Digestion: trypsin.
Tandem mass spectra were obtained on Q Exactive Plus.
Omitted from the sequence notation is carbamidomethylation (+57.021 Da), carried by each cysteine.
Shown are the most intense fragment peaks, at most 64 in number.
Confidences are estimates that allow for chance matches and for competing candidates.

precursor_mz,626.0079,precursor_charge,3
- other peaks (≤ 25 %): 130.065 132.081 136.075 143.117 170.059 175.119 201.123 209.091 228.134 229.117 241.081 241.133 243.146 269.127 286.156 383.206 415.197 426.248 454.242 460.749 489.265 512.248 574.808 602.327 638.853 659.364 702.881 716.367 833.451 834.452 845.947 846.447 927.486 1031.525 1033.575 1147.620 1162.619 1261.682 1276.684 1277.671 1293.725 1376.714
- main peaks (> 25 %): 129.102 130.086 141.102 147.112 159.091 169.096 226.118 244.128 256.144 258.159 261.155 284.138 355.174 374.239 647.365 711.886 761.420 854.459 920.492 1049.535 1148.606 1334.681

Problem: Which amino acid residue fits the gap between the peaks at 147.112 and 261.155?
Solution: Gap: 114.043 | Match: asparagine (N) | Residue mass: 114.043

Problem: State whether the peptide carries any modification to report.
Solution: None.

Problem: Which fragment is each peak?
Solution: {"y1": 147.11, "y2": 261.16, "y3": 374.24, "y4": 489.27, "y6": 659.36, "y9": 927.49, "y12": 1293.73, "y12²⁺": 647.37, "y13²⁺": 711.89, "y14²⁺": 761.42, "y15²⁺": 854.46, "y16³⁺": 602.33, "b2": 169.10, "b3": 355.17, "b4": 454.24, "y1-H2O": 129.10, "y1-NH3": 130.09, "y2-H2O": 243.15, "y2-NH3": 244.13, "y12-NH3²⁺": 638.85, "y13-H2O²⁺": 702.88, "y15-NH3²⁺": 845.95, "a2": 141.10, "a4": 426.25, "int VE-CO": 201.12, "int IN": 228.13, "int VE": 229.12, "int PW-CO": 256.14, "int WV-CO": 258.16, "int PW": 284.14, "int WV": 286.16, "int PWV": 383.21, "int WVE": 415.20, "int PWVE": 512.25, "imm W": 159.09, "y15-NH3²⁺+i": 846.45}

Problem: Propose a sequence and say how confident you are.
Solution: APWVEPLRGPNGLDINK
Est. probability: 0.99